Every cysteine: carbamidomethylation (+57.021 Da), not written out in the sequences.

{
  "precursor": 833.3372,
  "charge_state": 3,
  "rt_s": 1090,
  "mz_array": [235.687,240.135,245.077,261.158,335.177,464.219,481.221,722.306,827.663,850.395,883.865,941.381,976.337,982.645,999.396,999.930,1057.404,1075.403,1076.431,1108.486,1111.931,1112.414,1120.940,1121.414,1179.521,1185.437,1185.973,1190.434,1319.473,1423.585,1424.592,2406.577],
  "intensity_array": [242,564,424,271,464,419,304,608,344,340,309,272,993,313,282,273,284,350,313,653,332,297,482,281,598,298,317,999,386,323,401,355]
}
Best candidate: KEEDDDEDVDEAEEKEEEGMK
Reliability: 99%
Modifications: none | Chemical formula: C98H152N24O50S | Mass error: +3.5 ppm | Bond coverage: 13 of 20 | Observed mass: 2496.990 Da
Annotation: b2-H2O = 240.135, int(ED) = 245.077, y3 = 335.177, y4 = 464.219, y8-H2O 2+ = 481.221, y6 = 722.306, p-NH3 3+ = 827.663, y7 = 850.395, y15 2+ = 883.865, y16 2+ = 941.381, b8 = 976.337, b9-H2O = 1057.404, b9 = 1075.403, y9 = 1108.486, y19-H2O 2+ = 1111.931, y19-NH3 2+ = 1112.414, y19 2+ = 1120.940, y10 = 1179.521, y20 2+ = 1185.437, b10 = 1190.434, b11 = 1319.473, y12 = 1423.585, y12 M+1 = 1424.592

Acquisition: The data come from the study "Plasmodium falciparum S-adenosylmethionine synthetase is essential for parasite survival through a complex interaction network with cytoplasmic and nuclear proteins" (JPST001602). Recorded for this sample: organism: Plasmodium falciparum; strain: NF54; extract: streptavidin pull-down of biotinylated proteins; method: nanoLC-MS/MS Orbitrap Exploris 480 DDA positive mode. Proteolysis was carried out with trypsin. These are HCD spectra.